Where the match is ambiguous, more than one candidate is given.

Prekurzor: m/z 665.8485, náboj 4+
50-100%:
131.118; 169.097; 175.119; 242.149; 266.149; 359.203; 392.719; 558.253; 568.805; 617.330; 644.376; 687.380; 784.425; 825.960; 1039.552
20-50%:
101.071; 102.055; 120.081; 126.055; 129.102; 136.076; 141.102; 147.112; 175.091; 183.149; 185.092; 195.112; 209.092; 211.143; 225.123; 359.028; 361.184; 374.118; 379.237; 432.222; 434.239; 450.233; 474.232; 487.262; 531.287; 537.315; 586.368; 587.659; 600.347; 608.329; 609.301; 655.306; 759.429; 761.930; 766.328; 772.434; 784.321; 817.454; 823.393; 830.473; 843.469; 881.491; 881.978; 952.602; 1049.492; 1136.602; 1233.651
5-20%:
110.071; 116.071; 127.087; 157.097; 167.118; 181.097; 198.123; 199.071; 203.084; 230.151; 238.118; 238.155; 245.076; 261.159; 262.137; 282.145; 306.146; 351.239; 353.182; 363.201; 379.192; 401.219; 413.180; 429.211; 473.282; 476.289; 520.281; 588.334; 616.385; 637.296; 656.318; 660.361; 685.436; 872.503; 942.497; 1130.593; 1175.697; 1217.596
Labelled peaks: {"Q immonium": 101.071, "a1+": 102.055, "Y immonium": 136.076, "y1+": 175.119, "b2-H2O+": 209.092, "int(PPA)": 266.149, "int(PPS)": 282.145, "b3-H2O+": 306.146, "int(PPSA)": 353.182, "y3+": 359.203, "int(PPPA)": 363.201, "y7++": 392.719, "int(PPAY)": 429.211, "int(PPAPA)": 434.239, "int(PPPSA)": 450.233, "b5-H2O+": 474.232, "int(PAPLP)": 476.289, "y4+": 487.262, "y10++": 520.281, "int(PPAYE)": 558.253, "y11++": 568.805, "y5+": 600.347, "y12-H2O++": 608.329, "y12++": 617.330, "b6-H2O+": 637.296, "b6+": 655.306, "y6+": 687.380, "y7+": 784.425, "y18-H2O++": 881.491, "y18-NH3++": 881.978, "y9+": 942.497, "y10+": 1039.552, "b10+": 1049.492, "y11+": 1136.602, "b12+": 1217.596, "y12+": 1233.651}
Interpretation: EPPPAYEPPAPAPLPPPSAPSLQPSR, very high, 99%
Chemical formula: C123H186N30O36
Calculated mass: 2659.3646 Da
Intensity explained: 46%
Protein match: Secretory carrier-associated membrane protein 3 (SCAMP3, O14828)
Location: 48-73
Protein's organism: Homo sapiens
Neutral mass: 2659.365 Da
Order not fixed by the main ion series: E1-Y6, E7-A10, P11-A12, P13-L14, S18-A19, P24-S25

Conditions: The sample originates from Homo sapiens. The sample: run type: fraction series; strain: MHCC97H; material: cells; health: hepatocellular carcinoma; method: Q Exactive, data-dependent LC-MS/MS. Fragmentation = HCD.